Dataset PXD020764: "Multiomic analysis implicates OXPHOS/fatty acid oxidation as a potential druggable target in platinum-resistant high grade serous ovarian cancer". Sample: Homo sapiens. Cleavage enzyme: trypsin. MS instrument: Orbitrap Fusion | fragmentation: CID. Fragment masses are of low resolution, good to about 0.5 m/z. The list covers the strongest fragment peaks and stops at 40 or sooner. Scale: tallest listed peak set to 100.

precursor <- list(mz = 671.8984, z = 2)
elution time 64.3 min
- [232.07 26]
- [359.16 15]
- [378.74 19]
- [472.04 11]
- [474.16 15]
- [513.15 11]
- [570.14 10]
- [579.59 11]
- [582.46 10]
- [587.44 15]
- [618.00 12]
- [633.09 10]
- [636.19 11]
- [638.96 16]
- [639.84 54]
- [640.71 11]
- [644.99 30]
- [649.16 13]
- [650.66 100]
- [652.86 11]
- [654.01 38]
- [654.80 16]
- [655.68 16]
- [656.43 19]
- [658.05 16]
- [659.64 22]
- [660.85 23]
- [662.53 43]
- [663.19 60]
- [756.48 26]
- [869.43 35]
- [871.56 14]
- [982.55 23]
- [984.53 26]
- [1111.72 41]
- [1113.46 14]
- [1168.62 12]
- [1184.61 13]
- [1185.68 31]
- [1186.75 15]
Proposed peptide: (tmt)-ELNK(ac)ILEGR
Conf.: confident
PTMs: a TMT 6/10/11-plex tag on the N-terminus and acetylation on K4 | Theoretical neutral mass: 1341.7819 Da | Precursor mass error: +0.3 ppm | Share of listed intensity explained: 36% | Bond coverage: 7 of 8 | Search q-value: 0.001 | Protein match: Dihydrolipoyllysine-residue acetyltransferase component of pyruvate dehydrogenase complex, mitochondrial (DLAT, P10515) | Protein positions: 463-471 | Species: Homo sapiens | Measured neutral mass: 1341.782 Da
Peak identities: y2 232.07; y4 474.16; y5 587.44; y7 871.56; y8 984.53; b1 359.16; b4 756.48; b4^2 378.74; b5 869.43; b6 982.55; b7 1111.72; b8 1168.62; parent-18^2 663.19